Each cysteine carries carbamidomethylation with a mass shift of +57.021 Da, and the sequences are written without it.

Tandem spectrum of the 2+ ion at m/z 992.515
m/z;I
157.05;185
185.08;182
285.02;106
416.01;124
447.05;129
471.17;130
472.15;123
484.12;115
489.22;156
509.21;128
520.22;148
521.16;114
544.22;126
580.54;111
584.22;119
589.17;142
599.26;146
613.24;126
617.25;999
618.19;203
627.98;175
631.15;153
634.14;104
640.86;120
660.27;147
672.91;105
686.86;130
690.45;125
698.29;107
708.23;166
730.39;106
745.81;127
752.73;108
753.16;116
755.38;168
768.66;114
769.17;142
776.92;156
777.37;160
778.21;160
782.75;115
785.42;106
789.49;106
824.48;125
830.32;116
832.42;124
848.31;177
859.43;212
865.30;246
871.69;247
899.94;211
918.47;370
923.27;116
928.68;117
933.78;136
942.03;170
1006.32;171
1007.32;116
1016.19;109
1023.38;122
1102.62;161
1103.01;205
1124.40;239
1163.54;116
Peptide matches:
1) ALVDQGYIYIACPPLYK (0.99)
Elemental formula: C94H142N20O25S | Bonds covered: 8 of 16 | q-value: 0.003 | Protein's organism: Trichodesmium erythraeum | Precursor neutral mass: 1983.015 Da
Annotation:
617.25	y5
1124.40	y9
618.19	y5 iso1
157.05	a2
185.08	b2
848.31	y7
1006.32	b9-NH3
777.37	y6
520.22	y4
599.26	y5-H2O
509.21	b5-H2O
1023.38	b9
584.22	b6
1007.32	b9-NH3 iso1
830.32	y7-H2O
730.39	b7-NH3

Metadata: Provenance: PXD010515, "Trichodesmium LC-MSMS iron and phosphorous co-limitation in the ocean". Sample source (organism): Trichodesmium erythraeum IMS101. Sample conditions: strain: IMS101. Proteins were cut into peptides with trypsin. The data come from Orbitrap Fusion. Fragment masses are of low resolution, good to about 0.5 m/z.